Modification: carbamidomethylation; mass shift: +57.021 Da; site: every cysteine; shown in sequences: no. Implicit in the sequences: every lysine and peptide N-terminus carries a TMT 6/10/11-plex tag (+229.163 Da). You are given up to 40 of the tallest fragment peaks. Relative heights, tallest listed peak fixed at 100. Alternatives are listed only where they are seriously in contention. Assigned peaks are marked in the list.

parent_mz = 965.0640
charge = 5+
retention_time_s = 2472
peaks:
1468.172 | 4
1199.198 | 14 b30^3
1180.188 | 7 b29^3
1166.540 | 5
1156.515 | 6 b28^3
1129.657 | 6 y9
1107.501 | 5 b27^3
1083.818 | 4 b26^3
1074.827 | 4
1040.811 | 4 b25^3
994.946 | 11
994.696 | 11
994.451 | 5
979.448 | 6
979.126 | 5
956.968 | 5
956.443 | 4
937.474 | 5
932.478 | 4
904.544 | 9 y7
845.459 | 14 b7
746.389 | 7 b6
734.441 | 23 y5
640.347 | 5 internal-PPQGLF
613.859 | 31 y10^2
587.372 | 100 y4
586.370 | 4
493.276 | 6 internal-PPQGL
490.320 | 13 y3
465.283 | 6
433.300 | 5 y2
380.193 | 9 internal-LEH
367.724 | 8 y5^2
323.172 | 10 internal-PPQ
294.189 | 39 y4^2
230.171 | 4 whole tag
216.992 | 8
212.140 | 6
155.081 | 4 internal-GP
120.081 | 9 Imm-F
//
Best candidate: TGASEAVPS(ph)EGKGELEHSQQEEDGEEAM(ox)AGPPQGLFPGGK, 0.35; alternatively TGASEAVPSEGKGELEHS(ph)QQEEDGEEAM(ox)AGPPQGLFPGGK, 0.30; alternatively TGASEAVP(ox)SEGKGELEHS(ph)QQEEDGEEAMAGPPQGLFPGGK, 0.05
The doubt is over which residue is modified.

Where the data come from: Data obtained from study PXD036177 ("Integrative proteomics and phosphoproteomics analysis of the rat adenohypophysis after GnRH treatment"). The sample was obtained from Rattus norvegicus. The sample: material: adenohypophysis; multiplexed conditions: negative control and GnRH (gonadorelin) treated. Peptides were produced with trypsin as the protease. The mass spectrometer used was Q Exactive HF, with HCD as the fragmentation method.